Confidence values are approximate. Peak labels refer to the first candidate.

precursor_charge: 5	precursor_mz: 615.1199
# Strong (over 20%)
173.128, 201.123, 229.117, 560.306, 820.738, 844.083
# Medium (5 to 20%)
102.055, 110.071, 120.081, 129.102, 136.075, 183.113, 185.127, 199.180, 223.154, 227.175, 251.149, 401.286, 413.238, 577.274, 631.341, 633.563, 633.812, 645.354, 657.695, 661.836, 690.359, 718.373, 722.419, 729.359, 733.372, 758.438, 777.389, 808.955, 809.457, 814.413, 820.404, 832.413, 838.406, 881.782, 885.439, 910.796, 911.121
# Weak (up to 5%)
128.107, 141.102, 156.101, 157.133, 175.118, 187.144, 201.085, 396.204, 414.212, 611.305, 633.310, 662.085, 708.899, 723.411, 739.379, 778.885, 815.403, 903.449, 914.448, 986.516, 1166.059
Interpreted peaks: {"175.118": "y1+ +R", "401.286": "y3+ +LL", "645.354": "y5+ +ED", "758.438": "y6+ +L", "733.372": "y12++", "657.695": "y16+++", "777.389": "y19+++ +DED", "820.404": "y20+++ +E", "844.083": "y21+++ +A", "881.782": "y22+++ +I", "910.796": "y23+++ +S", "229.117": "b2+ +DI", "201.123": "a2+", "157.133": "int IA-CO", "185.127": "int IA", "199.180": "int II-CO", "201.085": "int AE", "227.175": "int II", "102.055": "imm(E)", "110.071": "imm(H)", "120.081": "imm(F)", "820.738": "y20+++ 13C"}
Assignment: DIISIAEDEDLRVHFEESSKLEDLLR (fairly high)
Mods: none; Elemental formula: C133H215N35O48; Bonds covered: 12 of 25; Protein match: X-ray repair cross-complementing protein 6 (XRCC6, P12956); Position in protein: 219-244; Organism: Homo sapiens; Order taken from the database: D1-I2, D8-D10, L11-H14, F15-K20, E22-D23

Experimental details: Species: Homo sapiens. Sample details: extract: whole proteome; method: triplex SILAC (light/medium/heavy), basic reversed-phase fractionation, Q Exactive; silac mix: light lenalidomide 1 uM, medium lenalidomide 10 uM, heavy DMSO; fraction: 07. Digest: trypsin. These are HCD spectra.